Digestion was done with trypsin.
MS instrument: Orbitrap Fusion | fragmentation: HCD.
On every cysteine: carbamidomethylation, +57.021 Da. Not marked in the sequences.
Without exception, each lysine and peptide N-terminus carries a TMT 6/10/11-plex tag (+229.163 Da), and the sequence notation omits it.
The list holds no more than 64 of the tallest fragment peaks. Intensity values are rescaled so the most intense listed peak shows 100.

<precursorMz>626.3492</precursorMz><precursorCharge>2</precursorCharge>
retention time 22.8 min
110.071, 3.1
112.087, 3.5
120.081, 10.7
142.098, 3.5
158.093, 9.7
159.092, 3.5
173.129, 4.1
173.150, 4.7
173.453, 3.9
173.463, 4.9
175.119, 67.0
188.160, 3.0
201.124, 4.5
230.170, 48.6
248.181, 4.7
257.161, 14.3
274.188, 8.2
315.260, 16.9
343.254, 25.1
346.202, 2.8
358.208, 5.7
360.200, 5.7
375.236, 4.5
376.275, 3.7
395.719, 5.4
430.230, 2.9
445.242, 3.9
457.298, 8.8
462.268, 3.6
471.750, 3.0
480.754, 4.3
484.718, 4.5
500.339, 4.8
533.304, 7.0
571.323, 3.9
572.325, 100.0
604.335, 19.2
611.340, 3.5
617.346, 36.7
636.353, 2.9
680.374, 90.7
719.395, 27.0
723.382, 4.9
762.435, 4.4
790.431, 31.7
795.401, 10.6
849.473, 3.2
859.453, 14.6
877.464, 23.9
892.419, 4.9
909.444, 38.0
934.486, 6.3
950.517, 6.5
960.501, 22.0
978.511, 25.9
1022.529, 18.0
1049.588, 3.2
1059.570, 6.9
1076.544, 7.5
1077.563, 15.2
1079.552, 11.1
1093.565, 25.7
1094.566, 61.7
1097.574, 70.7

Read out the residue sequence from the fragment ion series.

The precursor at m/z 626.3492, charge 2+, has a neutral mass of 1250.684 Da.

The y-ion series, read from the C-terminus, with a start of 19.018 (water plus a proton):
y1 175.119: +156.101 = R
y2 274.188: +99.069 = V
y3 375.236: +101.048 = T
y4 462.268: +87.032 = S
y5 533.304: +71.036 = A
y6 680.374: +147.070 = F
y7 795.401: +115.027 = D
y8 909.444: +114.043 = N
Remaining mass between the last y ion and MH+: 342.25 = L/I with the terminal +229.16

b ladder (N-terminus first), start = proton (1.007):
b1 343.254: +342.247 = L/I with the terminal +229.16
b2 457.298: +114.044 = N
b3 572.325: +115.027 = D
b4 719.395: +147.070 = F
b5 790.431: +71.036 = A
b6 877.464: +87.033 = S
b7 978.511: +101.047 = T
Difference between MH+ less water and the last b ion: 255.17 = tentatively R + V, order unknown

The peptide comes out as LNDFASTVR, calculated mass 1250.682 Da. Caveat: nothing in these steps tells L from I.

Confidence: very strong
Fragment assignments: {"112.087": "Imm-R-NH3", "120.081": "Imm-F", "158.093": "y(1)-NH3", "173.129": "internal-TV-CO", "175.119": "y(1)", "201.124": "internal-TV", "230.170": "tag ion", "257.161": "y(2)-NH3", "274.188": "y(2)", "315.260": "a(1)", "343.254": "b(1)", "358.208": "y(3)-NH3", "375.236": "y(3)", "445.242": "y(4)-NH3", "457.298": "b(2)", "462.268": "y(4)", "533.304": "y(5)", "572.325": "b(3)", "617.346": "p-H2O^2+", "680.374": "y(6)", "719.395": "b(4)", "762.435": "a(5)", "790.431": "b(5)", "795.401": "y(7)", "849.473": "a(6)", "859.453": "b(6)-H2O", "877.464": "b(6)", "892.419": "y(8)-NH3", "909.444": "y(8)", "950.517": "a(7)", "960.501": "b(7)-H2O", "978.511": "b(7)", "1059.570": "b(8)-H2O"}